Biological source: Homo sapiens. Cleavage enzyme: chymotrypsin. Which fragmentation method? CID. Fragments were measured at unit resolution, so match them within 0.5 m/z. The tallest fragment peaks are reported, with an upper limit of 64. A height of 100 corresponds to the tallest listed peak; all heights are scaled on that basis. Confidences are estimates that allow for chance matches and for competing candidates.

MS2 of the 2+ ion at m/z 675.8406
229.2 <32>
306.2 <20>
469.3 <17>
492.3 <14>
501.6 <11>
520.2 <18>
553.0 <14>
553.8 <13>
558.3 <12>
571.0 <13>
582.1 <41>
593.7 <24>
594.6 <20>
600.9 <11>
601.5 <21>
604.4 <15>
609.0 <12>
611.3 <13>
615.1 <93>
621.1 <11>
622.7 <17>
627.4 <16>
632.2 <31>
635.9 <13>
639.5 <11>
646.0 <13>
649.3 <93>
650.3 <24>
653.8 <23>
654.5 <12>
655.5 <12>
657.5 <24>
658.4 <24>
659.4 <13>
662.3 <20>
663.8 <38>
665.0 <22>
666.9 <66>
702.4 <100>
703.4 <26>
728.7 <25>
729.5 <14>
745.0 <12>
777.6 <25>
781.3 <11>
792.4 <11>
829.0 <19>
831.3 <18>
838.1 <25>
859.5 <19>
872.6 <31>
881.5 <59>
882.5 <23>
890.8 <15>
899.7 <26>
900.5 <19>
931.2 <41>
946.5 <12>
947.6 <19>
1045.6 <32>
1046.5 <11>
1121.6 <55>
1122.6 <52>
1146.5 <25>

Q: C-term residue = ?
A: That is tryptophan (W).

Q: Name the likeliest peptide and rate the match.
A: {"FFPQEPLSVTW": 0.99}

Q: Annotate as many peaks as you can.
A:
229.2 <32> none
306.2 <20> y2
469.3 <17> none
492.3 <14> y4 or a4
501.6 <11> none
520.2 <18> b4
553.0 <14> none
553.8 <13> none
558.3 <12> none
571.0 <13> none
582.1 <41> none
593.7 <24> none
594.6 <20> none
600.9 <11> none
601.5 <21> none
604.4 <15> none
609.0 <12> none
611.3 <13> none
615.1 <93> none
621.1 <11> none
622.7 <17> none
627.4 <16> none
632.2 <31> none
635.9 <13> none
639.5 <11> none
646.0 <13> none
649.3 <93> b5
650.3 <24> b5 isotope
653.8 <23> none
654.5 <12> none
655.5 <12> none
657.5 <24> none
658.4 <24> none
659.4 <13> none
662.3 <20> none
663.8 <38> none
665.0 <22> none
666.9 <66> p-H2O++
702.4 <100> y6
703.4 <26> y6 isotope
728.7 <25> none
729.5 <14> none
745.0 <12> none
777.6 <25> none
781.3 <11> none
792.4 <11> none
829.0 <19> none
831.3 <18> y7
838.1 <25> none
859.5 <19> b7
872.6 <31> none
881.5 <59> none
882.5 <23> none
890.8 <15> none
899.7 <26> none
900.5 <19> none
931.2 <41> none
946.5 <12> b8
947.6 <19> none
1045.6 <32> b9
1046.5 <11> b9 isotope
1121.6 <55> none
1122.6 <52> none
1146.5 <25> b10

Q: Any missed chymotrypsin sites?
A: 2 (after F1 and L7).

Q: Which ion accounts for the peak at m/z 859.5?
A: What appears at m/z 859.5 is b7, namely the first 7 residues (FFPQEPL), charge 1+.

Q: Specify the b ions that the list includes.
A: b4, b5, b7, b8, b9 and b10.

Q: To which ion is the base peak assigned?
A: The ion observed at m/z 702.4 is y6. It represents the last 6 residues (PLSVTW), charge 1+.